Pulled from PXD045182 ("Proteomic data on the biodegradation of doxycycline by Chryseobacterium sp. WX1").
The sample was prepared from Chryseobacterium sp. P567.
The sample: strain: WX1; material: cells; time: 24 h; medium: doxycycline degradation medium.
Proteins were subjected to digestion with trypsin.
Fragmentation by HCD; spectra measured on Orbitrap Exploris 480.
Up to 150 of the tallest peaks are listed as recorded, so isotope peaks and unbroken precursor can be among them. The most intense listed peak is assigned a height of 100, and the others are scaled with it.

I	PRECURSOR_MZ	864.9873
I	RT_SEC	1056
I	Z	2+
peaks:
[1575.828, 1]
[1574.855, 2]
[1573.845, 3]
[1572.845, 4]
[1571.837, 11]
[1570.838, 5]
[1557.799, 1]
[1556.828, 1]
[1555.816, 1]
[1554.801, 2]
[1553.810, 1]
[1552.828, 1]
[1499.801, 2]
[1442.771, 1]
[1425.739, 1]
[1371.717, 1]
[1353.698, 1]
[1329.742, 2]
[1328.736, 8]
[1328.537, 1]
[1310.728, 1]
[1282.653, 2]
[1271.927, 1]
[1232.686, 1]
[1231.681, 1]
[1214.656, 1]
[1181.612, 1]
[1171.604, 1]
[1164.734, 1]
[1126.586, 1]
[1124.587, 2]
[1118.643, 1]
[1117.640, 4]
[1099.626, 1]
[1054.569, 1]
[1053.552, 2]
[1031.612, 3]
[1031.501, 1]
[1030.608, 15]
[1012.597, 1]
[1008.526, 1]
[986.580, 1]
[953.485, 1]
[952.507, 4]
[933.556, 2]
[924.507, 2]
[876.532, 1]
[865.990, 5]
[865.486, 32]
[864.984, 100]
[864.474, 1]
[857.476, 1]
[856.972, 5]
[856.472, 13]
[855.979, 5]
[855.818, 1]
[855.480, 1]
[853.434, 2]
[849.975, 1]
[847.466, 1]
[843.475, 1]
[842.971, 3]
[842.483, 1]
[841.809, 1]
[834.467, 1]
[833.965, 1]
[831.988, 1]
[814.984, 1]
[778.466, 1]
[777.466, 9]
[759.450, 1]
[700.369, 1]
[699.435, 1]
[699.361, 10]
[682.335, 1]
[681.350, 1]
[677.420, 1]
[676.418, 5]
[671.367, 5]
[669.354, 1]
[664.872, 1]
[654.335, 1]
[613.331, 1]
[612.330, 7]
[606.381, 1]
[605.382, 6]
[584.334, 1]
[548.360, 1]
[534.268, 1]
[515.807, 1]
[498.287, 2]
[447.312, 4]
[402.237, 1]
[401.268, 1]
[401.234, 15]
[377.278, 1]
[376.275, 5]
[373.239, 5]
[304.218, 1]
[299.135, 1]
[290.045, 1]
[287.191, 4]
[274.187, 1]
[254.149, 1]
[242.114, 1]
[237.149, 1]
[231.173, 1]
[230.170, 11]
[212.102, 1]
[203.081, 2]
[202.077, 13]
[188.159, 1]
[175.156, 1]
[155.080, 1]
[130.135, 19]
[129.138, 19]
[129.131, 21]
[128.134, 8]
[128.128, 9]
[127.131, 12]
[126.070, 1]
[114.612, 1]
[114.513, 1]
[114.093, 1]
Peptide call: (tmt)-GNPNSPGVTAGTAK(tmt) [firm, 99%]
Chemical formula: C68[13C]8H127N19[15N]2O24 | Calculated monoisotopic mass: 1727.9572 Da | Intensity explained: 85% | Cleavages seen: 13 of 13 | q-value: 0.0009 | Peptide ends: one end was not made by the enzyme
Annotated peaks: {"127.13": "tag reporter", "128.13": "tag reporter", "128.13": "tag reporter", "129.13": "tag reporter", "129.14": "tag reporter", "130.14": "tag reporter", "155.08": "int(PG)", "212.10": "int(NP)", "230.17": "tag ion", "231.17": "tag ion isotope", "242.11": "int(SPG)", "254.15": "int(PGV)", "287.19": "b1", "299.14": "int(PNS)", "373.24": "a2", "376.28": "y1", "377.28": "y1 isotope", "401.23": "b2", "402.24": "b2 isotope", "447.31": "y2", "498.29": "b3", "515.81": "y9 2+", "548.36": "y3", "584.33": "a4", "605.38": "y4", "606.38": "y4 isotope", "612.33": "b4", "613.33": "b4 isotope", "664.87": "y12 2+", "671.37": "a5", "676.42": "y5", "677.42": "y5 isotope", "681.35": "b5-H2O", "682.34": "b5-NH3", "699.36": "b5", "700.37": "b5 isotope", "759.45": "y6-H2O", "777.47": "y6", "778.47": "y6 isotope", "853.43": "b7", "855.98": "prec-H2O 2+", "856.47": "prec-NH3 2+", "856.97": "prec-NH3 2+ isotope", "857.48": "prec-NH3 2+ 2nd isotope", "864.98": "prec 2+", "865.49": "prec 2+ isotope", "865.99": "prec 2+ 2nd isotope", "876.53": "y7", "924.51": "a8", "933.56": "y8", "952.51": "b8", "1012.60": "y9-H2O", "1030.61": "y9", "1031.61": "y9 isotope", "1053.55": "b9", "1099.63": "y10-H2O", "1117.64": "y10", "1118.64": "y10 isotope", "1124.59": "b10", "1181.61": "b11", "1214.66": "y11-NH3", "1231.68": "y11", "1232.69": "y11 isotope", "1282.65": "b12", "1310.73": "y12-H2O", "1328.74": "y12", "1329.74": "y12 isotope", "1353.70": "b13", "1442.77": "y13"}